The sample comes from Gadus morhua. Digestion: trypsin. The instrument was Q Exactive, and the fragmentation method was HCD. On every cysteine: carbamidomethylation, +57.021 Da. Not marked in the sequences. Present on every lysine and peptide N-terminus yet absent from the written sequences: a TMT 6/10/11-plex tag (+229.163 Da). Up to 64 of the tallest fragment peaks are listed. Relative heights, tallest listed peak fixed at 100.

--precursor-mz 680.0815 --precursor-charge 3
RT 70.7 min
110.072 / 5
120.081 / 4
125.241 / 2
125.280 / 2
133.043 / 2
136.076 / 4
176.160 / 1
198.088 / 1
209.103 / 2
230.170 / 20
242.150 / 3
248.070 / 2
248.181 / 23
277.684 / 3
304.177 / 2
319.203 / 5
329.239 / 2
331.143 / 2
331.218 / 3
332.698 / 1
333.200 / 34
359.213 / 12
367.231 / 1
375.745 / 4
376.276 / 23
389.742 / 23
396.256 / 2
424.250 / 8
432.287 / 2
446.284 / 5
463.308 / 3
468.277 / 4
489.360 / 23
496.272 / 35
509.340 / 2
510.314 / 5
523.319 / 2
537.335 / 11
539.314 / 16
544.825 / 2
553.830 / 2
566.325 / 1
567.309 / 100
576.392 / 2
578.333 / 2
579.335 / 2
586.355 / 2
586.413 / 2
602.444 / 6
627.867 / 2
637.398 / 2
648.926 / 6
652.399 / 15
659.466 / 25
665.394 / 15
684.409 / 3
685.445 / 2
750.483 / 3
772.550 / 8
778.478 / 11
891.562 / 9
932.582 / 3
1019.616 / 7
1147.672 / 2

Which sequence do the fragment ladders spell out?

A neutral mass of 2037.223 Da follows from the precursor at m/z 680.0815 with charge 3+.

In the y series, reading runs from the C-terminus and begins at water plus a proton (19.018):
y1 376.276: +357.258 = K(+229.16)
y2 489.360: +113.084 = L/I
y3 602.444: +113.084 = L/I
y4 659.466: +57.022 = G
y5 772.550: +113.084 = L/I
y6 932.582: +160.032 = C(+57.02)
y8 1147.672: +215.090 = maybe N + T, or Q + S; order not shown
Spacing between the final y ion and MH+: 890.56 = a gap, left open

b series | from N-terminus | start H+ (1.007):
b2 424.250: +423.243 = maybe G + H, after taking off the terminal +229.16; order not shown
b3 537.335: +113.085 = L/I
b4 665.394: +128.059 = Q
b5 778.478: +113.084 = L/I
b6 891.562: +113.084 = L/I
b7 1019.616: +128.054 = Q

Given the precursor mass, the b ion at 1019.616 and the y ion at 932.582 break bonds that are 87.04 apart: S

Result: <423.243>LQLLQSCLGLLK, incomplete where a mass is shown. Each L may be isoleucine.

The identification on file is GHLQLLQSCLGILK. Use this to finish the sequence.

[TMT6plex]-GH accounts for the 423.243 gap (calc. 423.243).
Calculated mass 2037.217 Da; observed 2037.223 Da.

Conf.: confident, 99%
Annotated peaks:
m/z 333.200: b4^2+
m/z 659.466: y4
m/z 376.276: y1
m/z 389.742: b5^2+
m/z 489.360: y2
m/z 230.170: tag ion
m/z 665.394: b4
m/z 537.335: b3
m/z 778.478: b5
m/z 891.562: b6
m/z 424.250: b2
m/z 772.550: y5
m/z 1019.616: b7
m/z 602.444: y3
m/z 110.072: imm(H)
m/z 446.284: b6^2+
m/z 510.314: b7^2+
m/z 242.150: LQ internal
m/z 932.582: y6
m/z 750.483: a5
m/z 133.043: imm(C(cam))
m/z 544.825: b8-H2O^2+
m/z 509.340: a3
m/z 553.830: b8^2+
m/z 637.398: a4
m/z 1147.672: y8
m/z 396.256: a2
m/z 248.070: SC internal
m/z 331.143: CLG internal